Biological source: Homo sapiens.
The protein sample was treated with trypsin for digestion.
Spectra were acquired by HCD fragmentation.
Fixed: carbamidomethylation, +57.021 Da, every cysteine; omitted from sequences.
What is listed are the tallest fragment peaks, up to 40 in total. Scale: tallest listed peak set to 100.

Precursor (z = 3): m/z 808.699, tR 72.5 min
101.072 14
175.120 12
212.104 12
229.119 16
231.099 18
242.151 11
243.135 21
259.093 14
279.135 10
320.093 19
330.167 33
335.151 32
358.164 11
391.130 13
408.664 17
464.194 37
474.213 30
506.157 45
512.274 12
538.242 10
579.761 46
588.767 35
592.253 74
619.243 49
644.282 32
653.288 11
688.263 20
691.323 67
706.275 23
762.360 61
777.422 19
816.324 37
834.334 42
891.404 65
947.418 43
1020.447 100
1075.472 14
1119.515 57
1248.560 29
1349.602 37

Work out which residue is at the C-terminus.
It is arginine (R).

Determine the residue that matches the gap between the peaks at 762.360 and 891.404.
Observed 129.044, residue mass 129.043, matched to glutamate (E).

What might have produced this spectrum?
(carb)-MESDLTQLQSEVEEAVQECR
Est. probability: 99%

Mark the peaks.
[(175.120, "y1"), (335.151, "y2"), (464.194, "y3"), (592.253, "y4"), (691.323, "y5"), (762.360, "y6"), (891.404, "y7"), (1020.447, "y8"), (1119.515, "y9"), (1248.560, "y10"), (391.130, "b3"), (506.157, "b4"), (619.243, "b5"), (229.119, "internal-DL"), (231.099, "internal-EE-CO"), (242.151, "internal-QL"), (259.093, "internal-EE"), (330.167, "internal-DLT"), (358.164, "internal-EVE"), (101.072, "imm Q")]

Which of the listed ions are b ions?
b3, b4 and b5.